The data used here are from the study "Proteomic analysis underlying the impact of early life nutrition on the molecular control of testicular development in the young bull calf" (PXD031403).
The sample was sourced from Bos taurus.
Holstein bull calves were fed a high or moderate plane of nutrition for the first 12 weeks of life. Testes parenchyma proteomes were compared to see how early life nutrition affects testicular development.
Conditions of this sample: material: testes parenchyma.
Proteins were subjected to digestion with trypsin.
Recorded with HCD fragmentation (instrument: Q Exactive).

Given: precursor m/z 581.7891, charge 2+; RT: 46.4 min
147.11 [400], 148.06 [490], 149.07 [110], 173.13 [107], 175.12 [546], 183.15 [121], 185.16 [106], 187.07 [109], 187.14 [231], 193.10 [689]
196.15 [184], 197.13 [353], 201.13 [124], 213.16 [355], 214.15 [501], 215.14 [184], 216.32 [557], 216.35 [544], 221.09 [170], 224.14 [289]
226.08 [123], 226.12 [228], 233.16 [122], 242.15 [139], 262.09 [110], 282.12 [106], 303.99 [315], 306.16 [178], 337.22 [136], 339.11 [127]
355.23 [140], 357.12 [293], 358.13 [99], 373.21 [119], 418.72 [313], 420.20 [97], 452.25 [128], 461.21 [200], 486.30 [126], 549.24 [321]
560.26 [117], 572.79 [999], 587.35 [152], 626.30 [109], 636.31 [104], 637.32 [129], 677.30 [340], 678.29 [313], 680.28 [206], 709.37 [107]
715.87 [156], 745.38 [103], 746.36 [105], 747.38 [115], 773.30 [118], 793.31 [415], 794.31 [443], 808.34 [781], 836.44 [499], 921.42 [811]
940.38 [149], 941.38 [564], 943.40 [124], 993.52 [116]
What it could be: {"QLIMQNEMR": "very strong"}
Mods: none
Molecular formula: C47H83N15O15S2
Calculated monoisotopic mass: 1161.5634 Da
Mass error: +0.2 ppm
Share of listed intensity explained: 32%
Cleavages seen: 6 of 8
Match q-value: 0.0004
Species: Bos taurus
Observed mass: 1161.564 Da
Identified fragments: 175.12: y1 | 214.15: a2 | 224.14: b2-H2O | 242.15: b2 | 306.16: y2 | 337.22: b3-H2O | 355.23: b3 | 461.21: y7++ | 549.24: y4 | 572.79: precursor-H2O++ | 677.30: y5 | 808.34: y6 | 921.42: y7
Looks chimeric with: GYFDEEMNR (2+), giving 221.09: b2 | 420.20: y3 | 678.29: y5 | 793.31: y6 | 940.38: y7